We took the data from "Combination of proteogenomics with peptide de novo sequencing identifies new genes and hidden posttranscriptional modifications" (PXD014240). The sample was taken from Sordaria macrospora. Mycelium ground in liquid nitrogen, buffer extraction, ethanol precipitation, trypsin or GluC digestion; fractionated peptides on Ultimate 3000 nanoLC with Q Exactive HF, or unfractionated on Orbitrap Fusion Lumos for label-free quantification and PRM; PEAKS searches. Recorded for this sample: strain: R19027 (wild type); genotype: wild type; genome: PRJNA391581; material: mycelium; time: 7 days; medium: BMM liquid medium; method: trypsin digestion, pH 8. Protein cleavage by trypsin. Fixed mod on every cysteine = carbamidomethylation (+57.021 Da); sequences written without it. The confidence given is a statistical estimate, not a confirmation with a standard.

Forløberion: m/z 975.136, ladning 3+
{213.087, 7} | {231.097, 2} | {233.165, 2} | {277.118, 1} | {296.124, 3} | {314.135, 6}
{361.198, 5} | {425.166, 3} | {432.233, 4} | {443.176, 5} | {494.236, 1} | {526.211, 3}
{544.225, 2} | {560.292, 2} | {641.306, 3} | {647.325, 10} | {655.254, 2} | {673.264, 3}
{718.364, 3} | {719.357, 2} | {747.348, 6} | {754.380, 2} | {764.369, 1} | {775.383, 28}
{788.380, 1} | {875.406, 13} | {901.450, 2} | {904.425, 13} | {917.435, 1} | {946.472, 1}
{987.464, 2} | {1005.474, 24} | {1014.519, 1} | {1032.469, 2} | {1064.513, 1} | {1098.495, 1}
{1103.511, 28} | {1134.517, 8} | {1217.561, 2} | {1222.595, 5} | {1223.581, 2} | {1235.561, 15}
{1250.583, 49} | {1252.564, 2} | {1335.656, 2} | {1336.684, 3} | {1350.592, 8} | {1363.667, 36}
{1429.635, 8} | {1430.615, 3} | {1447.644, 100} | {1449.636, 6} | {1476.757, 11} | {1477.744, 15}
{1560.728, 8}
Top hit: ADYLFHQVEFIIPDTETEGASQAWR, high, 99%
PTMs: none; Formula: C133H191N33O42; Calculated monoisotopic mass: 2922.3824 Da; Bonds covered: 17 of 24; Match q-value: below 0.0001; Source protein: DUF6314 domain-containing protein (SMACR_01467, A0A8S8ZS00); Position in protein: 617-641; Organism: Sordaria macrospora; Observed mass: 2922.386 Da; Stretches of unproven order: A1-H6, V8-E9, W24-R25
Annotated peaks:
m/z 1447.644: y13
m/z 1250.583: b10
m/z 1363.667: b11
m/z 775.383: y7
m/z 1103.511: b9
m/z 1005.474: y9
m/z 1235.561: y11
m/z 904.425: y8
m/z 875.406: b7
m/z 1476.757: b12
m/z 647.325: y5
m/z 1560.728: y14
m/z 1429.635: y13-H2O
m/z 1350.592: y12
m/z 1134.517: y10
m/z 213.087: int(PD)
m/z 747.348: b6
m/z 314.135: int(PDT)
m/z 361.198: y2
m/z 1222.595: a10
m/z 443.176: int(PDTE)
m/z 432.233: y3
m/z 1430.615: y13-NH3
m/z 718.364: y6
m/z 296.124: int(PDT-H2O)
m/z 673.264: int(PDTETE)
m/z 560.292: y4
m/z 987.464: y9-H2O
m/z 544.225: int(PDTET)
m/z 231.097: int(TE)
m/z 1217.561: y11-H2O
m/z 277.118: int(EF)
m/z 494.236: y9-H2O++